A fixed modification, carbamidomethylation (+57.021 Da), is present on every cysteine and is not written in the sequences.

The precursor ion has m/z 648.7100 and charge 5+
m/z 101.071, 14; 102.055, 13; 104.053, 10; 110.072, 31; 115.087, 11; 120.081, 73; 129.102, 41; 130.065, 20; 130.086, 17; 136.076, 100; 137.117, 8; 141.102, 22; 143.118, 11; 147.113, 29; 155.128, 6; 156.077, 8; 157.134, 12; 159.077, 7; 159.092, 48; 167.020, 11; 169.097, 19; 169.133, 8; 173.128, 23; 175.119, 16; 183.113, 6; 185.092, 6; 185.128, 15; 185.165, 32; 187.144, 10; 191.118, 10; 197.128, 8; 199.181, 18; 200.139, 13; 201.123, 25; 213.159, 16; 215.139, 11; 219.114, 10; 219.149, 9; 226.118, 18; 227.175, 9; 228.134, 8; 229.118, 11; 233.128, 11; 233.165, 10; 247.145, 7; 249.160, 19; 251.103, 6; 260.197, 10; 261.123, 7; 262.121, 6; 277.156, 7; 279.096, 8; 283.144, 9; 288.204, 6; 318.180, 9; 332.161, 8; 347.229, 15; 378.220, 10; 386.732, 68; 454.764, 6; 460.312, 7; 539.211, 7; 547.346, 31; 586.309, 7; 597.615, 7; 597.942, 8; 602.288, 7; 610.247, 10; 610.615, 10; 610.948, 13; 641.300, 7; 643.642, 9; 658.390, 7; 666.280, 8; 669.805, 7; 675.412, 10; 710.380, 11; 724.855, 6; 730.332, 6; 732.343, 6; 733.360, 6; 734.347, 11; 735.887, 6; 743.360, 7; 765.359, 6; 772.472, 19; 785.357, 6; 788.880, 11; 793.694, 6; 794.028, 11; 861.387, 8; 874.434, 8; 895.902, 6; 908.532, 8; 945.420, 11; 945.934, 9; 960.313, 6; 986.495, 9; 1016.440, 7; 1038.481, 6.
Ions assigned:
* 147.11 = y1 +K
* 260.20 = y2 +L
* 347.23 = y3 +S
* 460.31 = y4 +I
* 547.35 = y5 +S
* 386.73 = y7 2+ +PQ
* 169.10 = b2 +AP
* 332.16 = b3 +Y
* 610.25 = b5 +YN(+0.98)
* 1016.44 = b8 +YKD
* 895.90 = b15 2+
* 1038.48 = b17 2+ +VW
* 785.36 = b19 3+ +YD
* 129.10 = y1-H2O
* 130.09 = y1-NH3
* 378.22 = y7-NH3 2+
* 141.10 = a2
* 173.13 = internal SI-CO
* 183.11 = internal SI-H2O
* 200.14 = internal QV-CO
* 201.12 = internal SI
* 226.12 = internal PQ
* 228.13 = internal QV
* 233.13 = internal PY-CO
* 251.10 = internal YN(+0.98)-CO
* 261.12 = internal PY
* 279.10 = internal YN(+0.98)
* 539.21 = internal PYYN(+0.98)
* 101.07 = immonium Q
* 110.07 = immonium H
* 120.08 = immonium F
* 136.08 = immonium Y
* 159.09 = immonium W
Best hit: APYYN(+0.98)YKDPAGHFHQVWYDNPQSISLK
P(correct): 95%
Elemental formula: C152H207N37O43
Cleavages seen: 13 of 26
Protein: Di-N-acetylchitobiase (CTBS, Q01459)
Protein positions: 313-339
Organism: Homo sapiens
Precursor neutral mass: 3238.514 Da

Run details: The sample was prepared from Homo sapiens. Experimental condition: material: prostate tissue, formalin-fixed paraffin-embedded; method: Super-SILAC spike-in standard, SAX fractionation, Q Exactive; extract: whole cell protein extract, FASP digest. The proteins had been digested by trypsin. Precursors were fragmented using HCD.